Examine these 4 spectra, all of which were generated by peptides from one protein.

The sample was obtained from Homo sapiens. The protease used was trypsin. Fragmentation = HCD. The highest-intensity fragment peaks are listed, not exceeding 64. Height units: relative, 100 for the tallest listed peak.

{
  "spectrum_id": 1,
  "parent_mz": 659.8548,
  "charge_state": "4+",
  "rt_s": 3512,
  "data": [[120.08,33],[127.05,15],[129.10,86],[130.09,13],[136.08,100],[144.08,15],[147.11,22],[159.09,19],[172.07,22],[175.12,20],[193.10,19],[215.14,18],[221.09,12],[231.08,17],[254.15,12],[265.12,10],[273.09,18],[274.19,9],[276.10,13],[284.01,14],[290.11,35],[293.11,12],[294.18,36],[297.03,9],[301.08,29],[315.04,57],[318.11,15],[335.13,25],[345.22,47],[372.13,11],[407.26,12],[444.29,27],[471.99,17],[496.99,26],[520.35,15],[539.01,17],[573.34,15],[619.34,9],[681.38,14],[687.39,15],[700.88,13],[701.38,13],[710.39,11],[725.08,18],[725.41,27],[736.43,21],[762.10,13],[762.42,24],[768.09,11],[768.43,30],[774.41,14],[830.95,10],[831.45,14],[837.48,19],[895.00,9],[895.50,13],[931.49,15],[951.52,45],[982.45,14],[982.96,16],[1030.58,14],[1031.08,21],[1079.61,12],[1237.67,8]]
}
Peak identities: {"y1+ +K": 147.11, "y2+ +F": 294.18, "y3+ +L": 407.26, "y4+ +L": 520.35, "y6+ +SE": 736.43, "y7+ +T": 837.48, "y8+ +N": 951.52, "y9+ +K": 1079.61, "y11+ +SA": 1237.67, "y11++": 619.34, "y12++ +Y": 700.88, "y13++ +F": 774.41, "y14++ +L": 830.95, "y15++ +K": 895.00, "y18++ +GTI": 1030.58, "y18+++": 687.39, "y19+++ +I": 725.08, "y20+++ +E": 768.09, "b2+ +NG": 172.07, "b3+ +Y": 335.13, "y1-H2O+": 129.10, "y1-NH3+": 130.09, "b3-NH3+": 318.11, "a2+": 144.08, "imm(F)": 120.08, "imm(Y)": 136.08, "y12++ M+1": 701.38, "y19+++ M+1": 725.41, "y14++ M+1": 831.45, "y15++ M+1": 895.50, "y18++ M+1": 1031.08}
Candidate peptides: {"NGYEIGTIKLFYSAKNTSELLFK": "99%"}

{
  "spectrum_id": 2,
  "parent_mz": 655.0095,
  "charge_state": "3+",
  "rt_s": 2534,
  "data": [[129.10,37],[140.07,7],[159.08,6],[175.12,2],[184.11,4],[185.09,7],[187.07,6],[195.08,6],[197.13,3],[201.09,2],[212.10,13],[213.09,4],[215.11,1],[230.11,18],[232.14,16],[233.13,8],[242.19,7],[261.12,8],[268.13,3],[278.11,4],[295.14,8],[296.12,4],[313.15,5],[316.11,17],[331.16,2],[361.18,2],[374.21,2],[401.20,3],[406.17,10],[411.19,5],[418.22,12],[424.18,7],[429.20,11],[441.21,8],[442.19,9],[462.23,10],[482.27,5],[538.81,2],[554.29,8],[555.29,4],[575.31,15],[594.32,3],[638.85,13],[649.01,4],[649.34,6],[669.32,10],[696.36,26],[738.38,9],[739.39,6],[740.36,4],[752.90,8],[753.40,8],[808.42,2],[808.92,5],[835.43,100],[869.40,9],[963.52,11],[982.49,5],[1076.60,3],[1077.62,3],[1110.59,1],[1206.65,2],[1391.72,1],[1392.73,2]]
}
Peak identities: {"y1+ +R": 175.12, "y2+ +G": 232.14, "y3+ +E": 361.18, "y4+ +T": 462.23, "y5+ +I": 575.31, "y6+ +Y": 738.38, "y7+ +P": 835.43, "y7++": 418.22, "y8+ +K": 963.52, "y8++": 482.27, "y9+ +L": 1076.60, "y9++": 538.81, "y11++ +AE": 638.85, "y12+ +N(+0.98)": 1391.72, "y12++": 696.36, "y13++ +I": 752.90, "b2+ +QT": 230.11, "b3+ +T": 331.16, "y2-NH3+": 215.11, "y10-H2O++": 594.32, "y14-NH3++": 808.42, "b2-H2O+": 212.10, "b2-NH3+": 213.09, "b3-H2O+": 313.15, "b4-H2O+": 441.21, "b4-NH3+": 442.19, "b5-H2O+": 554.29, "b6-H2O+": 669.32, "b8-H2O+": 869.40, "b9-H2O+": 982.49, "prec-H2O+++": 649.01, "prec-NH3+++": 649.34, "int. N(+0.98)A-CO": 159.08, "int. N(+0.98)A": 187.07, "int. AE": 201.09, "int. PY-CO": 233.13, "int. LK": 242.19, "int. PY": 261.12, "int. N(+0.98)AE": 316.11, "int. PYI": 374.21, "int. ITEG": 401.20, "int. IN(+0.98)AE": 429.20, "y13++ M+1": 753.40, "y12+ M+1": 1392.73}
Candidate peptides: {"QTTQIN(+0.98)AELKPYITEGR": "99%"}

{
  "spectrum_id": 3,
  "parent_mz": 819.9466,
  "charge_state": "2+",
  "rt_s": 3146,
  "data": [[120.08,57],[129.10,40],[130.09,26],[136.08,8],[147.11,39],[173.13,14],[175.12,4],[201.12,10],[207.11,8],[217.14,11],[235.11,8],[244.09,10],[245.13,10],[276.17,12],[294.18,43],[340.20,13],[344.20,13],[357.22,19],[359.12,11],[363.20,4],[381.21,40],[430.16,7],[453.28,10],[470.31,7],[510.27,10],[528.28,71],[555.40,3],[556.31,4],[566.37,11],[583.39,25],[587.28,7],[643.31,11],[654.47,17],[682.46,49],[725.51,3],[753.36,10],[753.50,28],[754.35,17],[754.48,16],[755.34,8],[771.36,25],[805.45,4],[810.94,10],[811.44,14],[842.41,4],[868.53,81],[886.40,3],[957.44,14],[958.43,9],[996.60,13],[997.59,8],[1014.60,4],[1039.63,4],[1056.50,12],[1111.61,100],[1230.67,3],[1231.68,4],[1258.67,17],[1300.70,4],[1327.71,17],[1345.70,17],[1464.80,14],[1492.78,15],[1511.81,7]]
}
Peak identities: {"y1+ +K": 147.11, "y2+ +F": 294.18, "y3+ +S": 381.21, "y4+ +F": 528.28, "y5+ +D": 643.31, "y6+ +Q": 771.36, "y7+ +D": 886.40, "y8+ +A": 957.44, "y9+ +V": 1056.50, "b2+ +SL": 201.12, "b3+ +R": 357.22, "b4+ +L": 470.31, "b5+ +L": 583.39, "b6+ +V": 682.46, "b7+ +A": 753.50, "b8+ +D": 868.53, "b10+ +QD": 1111.61, "b10++": 556.31, "b11+ +F": 1258.67, "b12+ +S": 1345.70, "b13+ +F": 1492.78, "y1-H2O+": 129.10, "y1-NH3+": 130.09, "y2-H2O+": 276.17, "y3-H2O+": 363.20, "y4-H2O+": 510.27, "y6-H2O+": 753.36, "b3-NH3+": 340.20, "b4-NH3+": 453.28, "b5-NH3+": 566.37, "b12-H2O+": 1327.71, "a2+": 173.13, "a5+": 555.40, "a6+": 654.47, "prec-H2O++": 810.94, "prec-NH3++": 811.44, "int. FS-CO": 207.11, "int. FS": 235.11, "int. DQ": 244.09, "int. DQD": 359.12, "int. ADQD": 430.16, "imm(F)": 120.08}
Candidate peptides: {"SLRLLVADQDFSFK": "99%"}

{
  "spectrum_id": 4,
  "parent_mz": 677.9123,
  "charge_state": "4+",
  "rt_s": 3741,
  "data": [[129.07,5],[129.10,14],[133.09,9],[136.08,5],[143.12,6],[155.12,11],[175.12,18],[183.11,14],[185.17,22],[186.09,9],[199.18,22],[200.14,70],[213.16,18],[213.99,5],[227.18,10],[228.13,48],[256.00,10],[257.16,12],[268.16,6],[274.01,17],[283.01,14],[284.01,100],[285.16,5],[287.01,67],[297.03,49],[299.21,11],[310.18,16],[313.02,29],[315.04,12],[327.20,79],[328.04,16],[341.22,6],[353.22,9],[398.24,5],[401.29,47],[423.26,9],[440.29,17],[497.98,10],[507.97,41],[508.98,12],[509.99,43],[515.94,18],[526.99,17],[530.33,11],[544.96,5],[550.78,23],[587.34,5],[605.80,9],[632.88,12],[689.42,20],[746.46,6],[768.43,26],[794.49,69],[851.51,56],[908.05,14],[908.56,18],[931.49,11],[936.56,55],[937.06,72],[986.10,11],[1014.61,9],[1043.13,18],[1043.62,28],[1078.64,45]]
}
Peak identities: {"y1+ +R": 175.12, "y3+ +LL": 401.29, "y5+ +AD": 587.34, "y11++": 632.88, "y12++ +L": 689.42, "y14++ +PL": 794.49, "y15++ +N": 851.51, "y16++ +I": 908.05, "y17++ +G": 936.56, "y18++ +V": 986.10, "y19++ +G": 1014.61, "y20++ +G": 1043.13, "y21++ +A": 1078.64, "b2+ +NL": 228.13, "b3+ +V": 327.20, "b4+ +L": 440.29, "b3-NH3+": 310.18, "b4-NH3+": 423.26, "a2+": 200.14, "a3+": 299.21, "int. AG": 129.07, "int. LV-CO": 185.17, "int. AGG": 186.09, "int. LI-CO": 199.18, "int. LV": 213.16, "int. LI": 227.18, "int. GIN": 285.16, "y16++ M+1": 908.56, "y17++ M+1": 937.06}
Candidate peptides: {"NLVLIAGGVGINPLLSILRHAADLLR": "99%"}

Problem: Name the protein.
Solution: Oxidoreductase NAD-binding domain-containing protein 1 (OXNAD1, Q96HP4).

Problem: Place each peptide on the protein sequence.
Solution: SLRLLVADQDFSFK (80-93), NLVLIAGGVGINPLLSILRHAADLLR (171-196), NGYEIGTIKLFYSAKNTSELLFK (203-225), QTTQINAELKPYITEGR (248-264).

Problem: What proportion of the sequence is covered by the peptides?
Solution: Coverage 26% (80/312 residues).